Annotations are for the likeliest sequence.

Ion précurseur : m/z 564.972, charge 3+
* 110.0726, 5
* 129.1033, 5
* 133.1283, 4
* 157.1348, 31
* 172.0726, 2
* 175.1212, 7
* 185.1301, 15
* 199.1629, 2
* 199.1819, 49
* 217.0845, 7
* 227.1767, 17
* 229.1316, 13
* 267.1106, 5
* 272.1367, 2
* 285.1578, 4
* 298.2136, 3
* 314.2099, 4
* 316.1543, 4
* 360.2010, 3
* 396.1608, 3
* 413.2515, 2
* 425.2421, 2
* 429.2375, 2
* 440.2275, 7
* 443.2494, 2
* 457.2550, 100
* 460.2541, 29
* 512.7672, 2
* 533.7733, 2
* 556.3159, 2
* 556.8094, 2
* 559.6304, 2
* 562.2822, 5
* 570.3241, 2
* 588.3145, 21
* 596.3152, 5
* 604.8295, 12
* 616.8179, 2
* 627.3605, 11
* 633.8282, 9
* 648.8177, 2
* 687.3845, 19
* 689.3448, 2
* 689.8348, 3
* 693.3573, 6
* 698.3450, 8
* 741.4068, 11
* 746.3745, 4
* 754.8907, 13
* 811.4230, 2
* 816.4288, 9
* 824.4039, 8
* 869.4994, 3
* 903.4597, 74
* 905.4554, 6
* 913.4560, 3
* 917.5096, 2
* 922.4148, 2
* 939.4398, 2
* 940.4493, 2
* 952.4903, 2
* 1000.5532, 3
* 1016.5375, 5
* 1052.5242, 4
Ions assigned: H immonium at 110.0726 | a2 at 157.1348 | internal NG at 172.0726 | y1 at 175.1212 | b2 at 185.1301 | internal LI-CO at 199.1819 | internal LI at 227.1767 | y4^2 at 229.1316 | internal EH at 267.1106 | y2-NH3 at 272.1367 | internal NGI at 285.1578 | b3 at 298.2136 | y3 at 360.2010 | internal KNGI at 413.2515 | y4-NH3 at 440.2275 | y4 at 457.2550 | b9^2 at 533.7733 | b10^2 at 562.2822 | y6 at 627.3605 | y11^2 at 633.8282 | y12-H2O^2 at 689.3448 | y12-NH3^2 at 689.8348 | b6 at 693.3573 | y12^2 at 698.3450 | y7 at 741.4068 | y13-NH3^2 at 746.3745 | y13^2 at 754.8907 | y14^2 at 811.4230 | b7 at 824.4039 | y8 at 869.4994 | b8 at 952.4903 | y9 at 1000.5532
Assignment: ALIEHEMKNGIPANR, very high
PTMs: none
Formula: C72H121N23O22S
Cleavages seen: 12 of 14
Order taken from the database: H5-E6, A13-N14

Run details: Source organism: Homo sapiens. The sample: extract: whole proteome; method: triplex SILAC (light/medium/heavy), basic reversed-phase fractionation, Q Exactive; silac mix: light lenalidomide 1 uM, medium lenalidomide 10 uM, heavy DMSO; fraction: 01. Digestion protease: trypsin. Fragmented by HCD.